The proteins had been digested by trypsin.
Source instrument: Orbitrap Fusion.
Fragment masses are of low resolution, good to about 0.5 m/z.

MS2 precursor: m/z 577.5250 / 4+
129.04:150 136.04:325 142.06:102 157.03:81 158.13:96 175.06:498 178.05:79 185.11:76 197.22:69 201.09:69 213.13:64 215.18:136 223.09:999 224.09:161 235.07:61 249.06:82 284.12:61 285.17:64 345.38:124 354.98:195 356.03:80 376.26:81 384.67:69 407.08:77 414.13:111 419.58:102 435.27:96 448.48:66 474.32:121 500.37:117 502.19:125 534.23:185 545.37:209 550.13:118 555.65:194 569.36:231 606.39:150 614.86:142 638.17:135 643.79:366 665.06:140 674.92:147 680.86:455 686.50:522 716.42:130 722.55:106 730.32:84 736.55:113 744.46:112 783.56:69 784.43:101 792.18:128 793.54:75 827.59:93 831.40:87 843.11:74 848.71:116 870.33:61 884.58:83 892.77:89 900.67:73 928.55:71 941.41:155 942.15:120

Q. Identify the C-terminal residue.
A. Arginine, written R.

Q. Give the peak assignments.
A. 175.06 (y(1)); 345.38 (y(3)); 474.32 (y(4)); 545.37 (y(5)); 550.13 (y(9)^2+); 665.06 (y(11)^2+); 722.55 (y(12)^2+); 534.23 (y(13)^3+); 643.79 (y(16)^3+); 686.50 (y(17)^3+); 158.13 (y(1)-17); 223.09 (a(2)); 136.04 (imm. Y)

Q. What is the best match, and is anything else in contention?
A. SYQLTDRDTEREHMAEAVR
ID confidence: almost certain, 99%

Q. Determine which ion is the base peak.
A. Peak m/z 223.09 -> a(2): the first 2 residues (SY), charge 1+, minus CO.

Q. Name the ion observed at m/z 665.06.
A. The peak at m/z 665.06 belongs to y(11)^2+, i.e. the last 11 residues (TEREHMAEAVR), charge 2+.

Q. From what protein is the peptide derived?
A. Polysaccharide deacetylase family protein (MSMEG_5728, A0R473), residues 129 to 147.

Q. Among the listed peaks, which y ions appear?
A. y1, y3, y4, y5, y9, y11, y12, y13, y16 and y17.